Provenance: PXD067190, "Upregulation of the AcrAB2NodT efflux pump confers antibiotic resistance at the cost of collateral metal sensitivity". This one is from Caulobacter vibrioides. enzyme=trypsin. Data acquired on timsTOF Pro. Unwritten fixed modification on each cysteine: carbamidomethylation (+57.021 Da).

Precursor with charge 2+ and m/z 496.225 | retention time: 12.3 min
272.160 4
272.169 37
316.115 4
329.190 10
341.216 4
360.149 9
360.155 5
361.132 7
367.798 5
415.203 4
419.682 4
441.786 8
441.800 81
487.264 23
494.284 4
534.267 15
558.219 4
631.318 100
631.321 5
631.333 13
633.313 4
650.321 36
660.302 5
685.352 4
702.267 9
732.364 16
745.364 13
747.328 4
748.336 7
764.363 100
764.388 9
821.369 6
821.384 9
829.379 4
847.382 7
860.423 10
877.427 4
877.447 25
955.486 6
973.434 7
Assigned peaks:
  272.169 y2
  361.132 b4
  415.203 y7-H2O(2+)
  534.267 y4
  631.321 y5
  702.267 b7-H2O
  732.364 y6
  829.379 y7-H2O
  847.382 y7
Peptide matches:
  GSDTPFDPR (prob. 99%)
Molecular formula: C42H62N12O16
Calculated monoisotopic mass: 990.4407 Da
Matched intensity: 16%
Bond coverage: 5 of 8
Order not shown by the fragments: G1-S2, F6-D7, P8-R9